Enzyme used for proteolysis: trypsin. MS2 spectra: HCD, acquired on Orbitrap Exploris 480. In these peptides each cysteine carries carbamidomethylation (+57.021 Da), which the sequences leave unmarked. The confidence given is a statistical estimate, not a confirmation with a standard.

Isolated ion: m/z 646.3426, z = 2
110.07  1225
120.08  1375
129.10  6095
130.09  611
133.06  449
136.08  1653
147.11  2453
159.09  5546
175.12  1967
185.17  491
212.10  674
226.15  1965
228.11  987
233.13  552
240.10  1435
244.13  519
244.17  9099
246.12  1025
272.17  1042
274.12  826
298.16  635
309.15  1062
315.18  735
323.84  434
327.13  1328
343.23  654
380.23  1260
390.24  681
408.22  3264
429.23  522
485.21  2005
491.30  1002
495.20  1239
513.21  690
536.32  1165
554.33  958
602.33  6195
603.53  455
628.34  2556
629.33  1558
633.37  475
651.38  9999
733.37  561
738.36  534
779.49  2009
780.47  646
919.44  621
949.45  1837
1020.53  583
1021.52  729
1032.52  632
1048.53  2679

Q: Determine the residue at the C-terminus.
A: Lysine, K.

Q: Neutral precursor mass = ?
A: The m/z less the proton mass (1.00728), all multiplied by 2, is 1290.671 Da.

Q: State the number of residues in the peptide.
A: 11 residues.

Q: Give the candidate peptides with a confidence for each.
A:
1. [Gln->pyro-Glu]-QQSWKPPNVPK 0.99

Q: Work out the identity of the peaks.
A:
y1	147.11
y2	244.17
y3	343.23
y5	554.33
y6	651.38
y7	779.49
y7^2	390.24
b2	240.10
b3	327.13
b4	513.21
b6	738.36
b8	949.45
b9	1048.53
y1-18	129.10
y1-17	130.09
y2-18	226.15
b4-18	495.20
a2	212.10
a9	1020.53
internal SW-28	246.12
internal SW	274.12
internal PPN	309.15
internal WK	315.18
internal PPNV	408.22
W immonium	159.09
a9+i	1021.52

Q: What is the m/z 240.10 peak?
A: m/z 240.10: b2, the first 2 residues (QQ), charge 1+.